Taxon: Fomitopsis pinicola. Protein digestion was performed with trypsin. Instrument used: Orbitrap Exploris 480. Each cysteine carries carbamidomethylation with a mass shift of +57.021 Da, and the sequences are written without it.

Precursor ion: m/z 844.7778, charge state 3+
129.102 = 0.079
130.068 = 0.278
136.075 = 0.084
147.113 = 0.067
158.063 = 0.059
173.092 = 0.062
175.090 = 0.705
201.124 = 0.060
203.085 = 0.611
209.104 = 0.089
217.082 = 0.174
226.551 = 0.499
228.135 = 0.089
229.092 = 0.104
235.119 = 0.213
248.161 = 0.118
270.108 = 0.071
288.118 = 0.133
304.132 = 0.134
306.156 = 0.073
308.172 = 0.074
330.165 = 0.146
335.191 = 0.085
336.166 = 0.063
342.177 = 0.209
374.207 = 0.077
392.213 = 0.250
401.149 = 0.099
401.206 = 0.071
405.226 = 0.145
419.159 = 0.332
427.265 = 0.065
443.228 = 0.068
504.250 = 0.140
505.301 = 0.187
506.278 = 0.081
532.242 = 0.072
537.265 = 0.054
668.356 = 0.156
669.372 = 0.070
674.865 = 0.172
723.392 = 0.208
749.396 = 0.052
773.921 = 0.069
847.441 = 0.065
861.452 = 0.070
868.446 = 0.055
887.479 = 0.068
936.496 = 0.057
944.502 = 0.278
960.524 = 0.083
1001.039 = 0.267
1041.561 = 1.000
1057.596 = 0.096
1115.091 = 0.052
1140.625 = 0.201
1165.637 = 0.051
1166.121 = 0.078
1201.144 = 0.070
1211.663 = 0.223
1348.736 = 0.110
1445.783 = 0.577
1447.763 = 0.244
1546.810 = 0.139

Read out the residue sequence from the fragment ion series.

Precursor at m/z 844.7778 and 3+, hence neutral mass 2531.312 Da.

y ladder (C-terminus first), start = water + proton (19.018):
y1 147.113: +128.095 = K
y2 248.161: +101.048 = T
y3 335.191: +87.030 = S
y4 392.213: +57.022 = G
y5 505.301: +113.088 = L/I
y6 668.356: +163.055 = Y
y8 944.502: +276.146 = a gap, perhaps L/I + Y
y9 1041.561: +97.059 = P
y10 1140.625: +99.064 = V
y11 1211.663: +71.038 = A
y12 1348.736: +137.073 = H
y13 1445.783: +97.047 = P
From the final y ion to the full peptide (MH+): 1086.54 = an unassigned stretch

The b-ion series, read from the N-terminus, with a start of 1.007 (one proton):
b2 203.085: +202.078 = a gap, perhaps A + M, or D + S, or T + T
b3 304.132: +101.047 = T
b4 419.159: +115.027 = D
b5 532.242: +113.083 = L/I

Across the two ladders, b 532.242 to the complement of y 1445.783: 555.30 = an unassigned stretch

That gives {202.078}TDL{555.30}PHAVP{276.146}YLGSTK; these steps do not settle the rest. Leu and Ile weigh the same, so both are written L.

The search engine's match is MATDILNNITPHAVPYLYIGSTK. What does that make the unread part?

MA weighs 202.078, for the gap of 202.078.
LNNIT weighs 555.302, for the gap of 555.30.
YL weighs 276.147, for the gap of 276.146.
The whole peptide comes to 2531.309 Da, against 2531.312 measured.

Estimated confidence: 99%
Peaks accounted for:
147.113  y1 +K
248.161  y2 +T
335.191  y3 +S
392.213  y4 +G
505.301  y5 +I
668.356  y6 +Y
944.502  y8 +YL
1041.561  y9 +P
1140.625  y10 +V
1211.663  y11 +A
1348.736  y12 +H
674.865  y12^2+
1445.783  y13 +P
723.392  y13^2+
1546.810  y14 +T
773.921  y14^2+
887.479  y16^2+ +NI
1001.039  y18^2+ +LN
1057.596  y19^2+ +I
1115.091  y20^2+ +D
1165.637  y21^2+ +T
1201.144  y22^2+ +A
203.085  b2 +MA
304.132  b3 +T
419.159  b4 +D
532.242  b5 +I
129.102  y1-H2O
374.207  y4-H2O
401.149  b4-H2O
175.090  a2
504.250  a5
173.092  internal-AT
209.104  internal-HA
217.082  internal-TD
228.135  internal-LN
229.092  internal-NN
235.119  internal-PH
270.108  internal-ATD-H2O
288.118  internal-ATD
306.156  internal-PHA
308.172  internal-HAV
330.165  internal-TDI
336.166  internal-TPH
342.177  internal-LNN
405.226  internal-PHAV
136.075  imm(Y)